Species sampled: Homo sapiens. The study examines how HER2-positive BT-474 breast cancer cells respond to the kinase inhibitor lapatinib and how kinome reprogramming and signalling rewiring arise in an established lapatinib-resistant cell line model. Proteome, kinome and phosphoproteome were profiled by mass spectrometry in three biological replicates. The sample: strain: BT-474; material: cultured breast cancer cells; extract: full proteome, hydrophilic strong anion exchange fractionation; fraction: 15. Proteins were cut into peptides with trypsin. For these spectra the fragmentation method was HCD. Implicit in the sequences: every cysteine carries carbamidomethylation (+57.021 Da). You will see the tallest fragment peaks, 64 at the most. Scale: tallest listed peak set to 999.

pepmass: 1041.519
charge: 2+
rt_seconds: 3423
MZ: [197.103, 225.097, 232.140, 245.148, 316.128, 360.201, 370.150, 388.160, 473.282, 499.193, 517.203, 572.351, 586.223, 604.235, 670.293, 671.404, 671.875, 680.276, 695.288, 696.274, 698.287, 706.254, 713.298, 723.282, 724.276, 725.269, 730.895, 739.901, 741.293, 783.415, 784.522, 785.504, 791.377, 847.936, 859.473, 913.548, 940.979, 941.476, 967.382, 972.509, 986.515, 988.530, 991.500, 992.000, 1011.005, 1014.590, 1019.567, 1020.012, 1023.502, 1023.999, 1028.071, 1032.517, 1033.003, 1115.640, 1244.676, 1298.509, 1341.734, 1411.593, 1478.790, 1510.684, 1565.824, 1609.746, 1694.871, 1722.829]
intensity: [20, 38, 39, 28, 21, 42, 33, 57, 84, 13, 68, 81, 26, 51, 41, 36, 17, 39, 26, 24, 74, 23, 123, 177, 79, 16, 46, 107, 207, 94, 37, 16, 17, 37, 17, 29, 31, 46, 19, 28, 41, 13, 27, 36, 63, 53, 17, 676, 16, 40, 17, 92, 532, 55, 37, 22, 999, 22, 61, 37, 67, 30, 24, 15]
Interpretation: [Carbamyl]-GTWESHPETTELVVLQGR (99%)
Mods: carbamylation on the N-terminus
Molecular formula: C90H140N26O31
Bonds covered: 14 of 17
Taxon: Homo sapiens
Measured neutral mass: 2081.023 Da
Residues whose order the peaks leave open: E11-V13, G17-R18
Explained peaks: 232.140 y2; 360.201 y3; 473.282 y4; 572.351 y5; 913.548 y8; 1014.590 y9; 1115.640 y10; 1244.676 y11; 1341.734 y12; 1478.790 y13; 739.901 y13^2+; 1565.824 y14; 783.415 y14^2+; 1694.871 y15; 847.936 y15^2+; 940.979 y16^2+; 991.500 y17^2+; 388.160 b3; 517.203 b4; 604.235 b5; 741.293 b6; 967.382 b8; 1510.684 b13; 1609.746 b14; 1722.829 b15; 730.895 y13-H2O^2+; 370.150 b3-H2O; 499.193 b4-H2O; 586.223 b5-H2O; 723.282 b6-H2O; 713.298 a6; 1032.517 parent-H2O^2+; 1033.003 parent-NH3^2+; 197.103 internal-SH-CO; 225.097 internal-SH; 316.128 internal-WE; 941.476 y16^2+ isotope; 992.000 y17^2+ isotope